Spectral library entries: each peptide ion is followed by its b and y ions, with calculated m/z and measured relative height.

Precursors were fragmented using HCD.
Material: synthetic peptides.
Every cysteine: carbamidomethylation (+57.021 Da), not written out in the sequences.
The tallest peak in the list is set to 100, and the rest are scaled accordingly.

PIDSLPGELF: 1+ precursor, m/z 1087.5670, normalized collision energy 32
166.086 | 3 [y1+]
211.144 | 15 [b2+]
279.170 | 4 [y2+]
326.171 | 47 [b3+]
413.203 | 51 [b4+]
465.234 | 2 [y4+]
526.287 | 15 [b5+]
562.287 | 100 [y5+]
623.340 | 3 [b6+]
675.371 | 6 [y6+]
809.404 | 5 [b8+]
922.488 | 4 [b9+]

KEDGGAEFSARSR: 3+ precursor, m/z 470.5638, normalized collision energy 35
175.119 | 19 [y1+]
258.145 | 4 [b2+]
262.151 | 4 [y2+]
362.198 | 14 [y6++]
373.172 | 6 [b3+]
426.720 | 2 [y7++]
462.238 | 3 [y8++]
489.289 | 2 [y4+]
490.749 | 4 [y9++]
519.260 | 100 [y10++]
558.252 | 2 [b6+]
574.770 | 2 [b11++]
576.321 | 3 [y5+]
576.773 | 80 [y11++]
641.295 | 77 [y12++]
687.294 | 2 [b7+]
723.390 | 2 [y6+]
852.432 | 1 [y7+]

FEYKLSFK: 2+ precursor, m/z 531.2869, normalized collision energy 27
147.113 | 20 [y1+]
277.118 | 73 [b2+]
381.213 | 13 [y3+]
393.231 | 27 [y6++]
457.753 | 13 [y7++]
494.297 | 20 [y4+]
622.392 | 20 [y5+]
785.456 | 100 [y6+]
914.498 | 20 [y7+]

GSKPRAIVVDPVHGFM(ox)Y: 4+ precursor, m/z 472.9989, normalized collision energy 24
137.081 | 2 [b3++]
182.081 | 29 [y1+]
355.719 | 2 [b7++]
405.253 | 7 [b8++]
433.697 | 2 [y7++]
452.930 | 3 [b13+++]
454.787 | 7 [b9++]
471.937 | 21 [b14+++]
512.301 | 33 [b10++]
520.960 | 81 [b15+++]
560.827 | 3 [b11++]
569.971 | 100 [b16+++]
610.362 | 2 [b12++]
678.891 | 1 [b13++]
707.402 | 1 [b14++]
780.936 | 2 [b15++]

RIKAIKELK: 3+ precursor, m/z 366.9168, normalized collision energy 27
147.113 | 43 [y1+]
199.647 | 2 [b3++]
235.166 | 33 [b4++]
259.171 | 7 [y4++]
260.197 | 63 [y2+]
270.192 | 16 [b2+]
291.708 | 14 [b5++]
315.713 | 16 [y5++]
351.231 | 20 [y6++]
355.755 | 39 [b6++]
389.239 | 29 [y3+]
398.287 | 49 [b3+]
415.279 | 2 [y7++]
420.277 | 100 [b7++]
469.325 | 46 [b4+]
476.819 | 84 [b8++]
517.334 | 81 [y4+]
582.409 | 35 [b5+]
630.419 | 22 [y5+]
701.456 | 14 [y6+]
710.504 | 12 [b6+]
829.551 | 3 [y7+]
839.546 | 6 [b7+]

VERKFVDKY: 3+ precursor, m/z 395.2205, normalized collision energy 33
182.081 | 84 [y1+]
229.118 | 15 [b2+]
257.161 | 4 [b4++]
310.176 | 75 [y2+]
330.695 | 48 [b5++]
380.229 | 15 [b6++]
385.219 | 26 [b3+]
425.203 | 54 [y3+]
437.743 | 19 [b7++]
478.272 | 20 [y7++]
501.790 | 26 [b8++]
513.314 | 81 [b4+]
524.271 | 29 [y4+]
542.793 | 87 [y8++]
660.383 | 100 [b5+]
671.340 | 4 [y5+]
759.451 | 28 [b6+]
799.435 | 5 [y6+]
874.478 | 56 [b7+]

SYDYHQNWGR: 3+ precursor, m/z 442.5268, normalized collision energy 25
175.119 | 2 [y1+]
232.140 | 4 [y2+]
251.103 | 13 [b2+]
366.130 | 2 [b3+]
399.194 | 39 [y6++]
418.220 | 4 [y3+]
480.725 | 24 [y7++]
532.263 | 11 [y4+]
538.239 | 100 [y8++]
619.771 | 22 [y9++]
660.321 | 19 [y5+]
797.380 | 5 [y6+]

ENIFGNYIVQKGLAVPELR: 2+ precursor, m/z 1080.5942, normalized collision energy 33
175.119 | 12 [y1+]
244.093 | 47 [b2+]
288.203 | 29 [y2+]
357.177 | 27 [b3+]
417.246 | 2 [y3+]
504.245 | 3 [b4+]
514.298 | 100 [y4+]
561.267 | 2 [b5+]
605.369 | 2 [y11++]
613.367 | 20 [y5+]
661.911 | 2 [y12++]
675.310 | 5 [b6+]
684.404 | 22 [y6+]
743.443 | 3 [y13++]
797.488 | 11 [y7+]
800.464 | 3 [y14++]
828.975 | 11 [y15++]
838.373 | 17 [b7+]
854.509 | 77 [y8+]
902.509 | 21 [y16++]
951.457 | 7 [b8+]
959.051 | 7 [y17++]
982.604 | 40 [y9+]
1016.073 | 2 [y18++]
1050.526 | 3 [b9+]
1110.663 | 51 [y10+]
1178.584 | 2 [b10+]
1209.731 | 64 [y11+]
1322.815 | 36 [y12+]
1363.700 | 2 [b12+]
1485.879 | 11 [y13+]
1547.822 | 2 [b14+]
1599.922 | 5 [y14+]
1646.890 | 2 [b15+]
1656.943 | 13 [y15+]
1804.012 | 4 [y16+]

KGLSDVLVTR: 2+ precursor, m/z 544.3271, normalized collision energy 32
175.119 | 10 [y1+]
186.124 | 7 [b2+]
276.167 | 4 [y2+]
299.208 | 9 [b3+]
357.213 | 2 [b7++]
375.235 | 7 [y3+]
386.240 | 3 [b4+]
488.319 | 14 [y4+]
501.267 | 8 [b5+]
587.388 | 31 [y5+]
600.335 | 3 [b6+]
702.414 | 16 [y6+]
713.419 | 3 [b7+]
789.446 | 50 [y7+]
812.488 | 4 [b8+]
902.531 | 29 [y8+]
913.535 | 3 [b9+]
959.552 | 100 [y9+]

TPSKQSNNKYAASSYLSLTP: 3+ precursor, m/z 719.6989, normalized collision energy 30
116.071 | 100 [y1+]
199.108 | 9 [b2+]
217.118 | 44 [y2+]
286.140 | 1 [b3+]
414.235 | 4 [b4+]
493.257 | 5 [b9++]
542.293 | 4 [b5+]
574.788 | 6 [b10++]
610.307 | 13 [b11++]
629.325 | 2 [b6+]
645.826 | 7 [b12++]
689.341 | 5 [b13++]
732.857 | 20 [b14++]
743.368 | 3 [b7+]
814.389 | 35 [b15++]
857.411 | 7 [b8+]
870.931 | 21 [b16++]
872.431 | 3 [y16++]
914.447 | 28 [b17++]
970.989 | 12 [b18++]
985.506 | 3 [b9+]
1021.513 | 12 [b19++]
1148.569 | 2 [b10+]
1219.607 | 2 [b11+]
1290.644 | 3 [b12+]

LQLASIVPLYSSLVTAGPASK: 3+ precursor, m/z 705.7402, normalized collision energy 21
147.113 | 4 [y1+]
242.150 | 100 [b2+]
355.234 | 33 [b3+]
402.235 | 11 [y4+]
426.271 | 20 [b4+]
459.256 | 20 [y5+]
626.387 | 20 [b6+]
631.341 | 14 [y7+]
695.882 | 70 [y14++]
725.456 | 26 [b7+]
730.409 | 44 [y8+]
745.417 | 31 [y15++]
801.959 | 10 [y16++]
843.493 | 10 [y9+]
845.475 | 34 [y17++]
880.993 | 37 [y18++]
937.535 | 67 [y19++]
1017.557 | 14 [y11+]
1180.621 | 19 [y12+]
1390.758 | 31 [y14+]

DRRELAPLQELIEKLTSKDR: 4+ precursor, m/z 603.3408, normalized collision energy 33
175.119 | 44 [y1+]
360.206 | 22 [y6++]
424.253 | 22 [y7++]
488.775 | 11 [y8++]
505.273 | 33 [y4+]
540.301 | 22 [b9++]
602.348 | 56 [b15+++]
604.823 | 100 [b10++]
606.321 | 100 [y5+]
661.365 | 100 [b11++]
717.907 | 67 [b12++]
719.405 | 67 [y6+]
746.081 | 22 [b19+++]
782.428 | 100 [b13++]
846.476 | 44 [b14++]
847.500 | 33 [y7+]
976.542 | 11 [y8+]

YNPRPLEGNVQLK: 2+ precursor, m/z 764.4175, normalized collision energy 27
147.113 | 48 [y1+]
260.197 | 51 [y2+]
278.114 | 27 [b2+]
388.255 | 27 [y3+]
521.259 | 29 [b9++]
531.267 | 26 [b4+]
570.793 | 32 [b10++]
625.864 | 79 [y11++]
634.823 | 53 [b11++]
682.886 | 17 [y12++]
691.365 | 39 [b12++]
741.404 | 17 [b6+]
870.447 | 30 [b7+]
927.468 | 13 [b8+]
997.568 | 40 [y9+]
1041.511 | 33 [b9+]
1140.580 | 66 [b10+]
1250.722 | 23 [y11+]
1268.638 | 100 [b11+]
1381.722 | 72 [b12+]